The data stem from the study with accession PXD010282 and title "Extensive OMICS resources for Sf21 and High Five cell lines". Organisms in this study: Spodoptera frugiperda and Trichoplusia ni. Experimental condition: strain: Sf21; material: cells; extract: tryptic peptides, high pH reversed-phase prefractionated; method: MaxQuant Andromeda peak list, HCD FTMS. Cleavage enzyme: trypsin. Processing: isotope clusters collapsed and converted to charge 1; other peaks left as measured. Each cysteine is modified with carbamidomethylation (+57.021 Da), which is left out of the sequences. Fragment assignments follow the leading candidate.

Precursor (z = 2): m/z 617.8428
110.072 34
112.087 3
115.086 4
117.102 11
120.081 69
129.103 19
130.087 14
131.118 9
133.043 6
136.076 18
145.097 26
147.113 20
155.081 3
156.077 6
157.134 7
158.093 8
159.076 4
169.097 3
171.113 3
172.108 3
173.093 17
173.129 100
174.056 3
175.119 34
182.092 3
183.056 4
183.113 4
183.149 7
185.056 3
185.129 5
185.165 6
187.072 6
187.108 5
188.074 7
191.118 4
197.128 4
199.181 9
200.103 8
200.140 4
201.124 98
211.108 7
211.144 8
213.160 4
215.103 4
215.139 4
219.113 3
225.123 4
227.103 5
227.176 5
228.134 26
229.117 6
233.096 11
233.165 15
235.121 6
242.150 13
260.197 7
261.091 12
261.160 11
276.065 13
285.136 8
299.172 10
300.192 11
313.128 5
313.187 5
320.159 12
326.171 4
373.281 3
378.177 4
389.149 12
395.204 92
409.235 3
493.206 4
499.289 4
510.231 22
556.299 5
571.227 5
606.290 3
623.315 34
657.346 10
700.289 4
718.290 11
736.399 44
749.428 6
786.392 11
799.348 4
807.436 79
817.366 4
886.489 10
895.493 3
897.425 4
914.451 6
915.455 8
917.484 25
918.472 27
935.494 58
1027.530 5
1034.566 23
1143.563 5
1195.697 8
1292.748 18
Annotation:
112.087 immonium R-NH3
136.076 immonium Y
157.134 internal-AL-CO
158.093 y1-NH3
172.108 internal-QA-CO
173.129 a2
175.119 y1
183.113 b2-H2O
185.129 internal-AL
185.165 internal-LV-CO
199.181 internal-LL-CO
200.103 internal-QA
200.140 internal-VQ-CO
201.124 b2
213.160 internal-LV
227.176 internal-LL
228.134 internal-VQ
229.117 internal-LD
299.172 internal-VQA
300.192 b3
313.187 internal-QAL
378.177 y3-NH3
395.204 y3
493.206 y4-NH3
499.289 b5
510.231 y4
606.290 y5-NH3
623.315 y5
736.399 y6
807.436 y7
917.484 y8-H2O
918.472 y8-NH3
935.494 y8
1034.566 y9
Likeliest peptide: SLVQALLDGYR - 99%
Elemental formula: C55H91N15O17 | Precursor mass error: -0.6 ppm | Backbone bonds with an ion: 8 of 10 | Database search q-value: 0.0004 | Precursor neutral mass: 1233.671 Da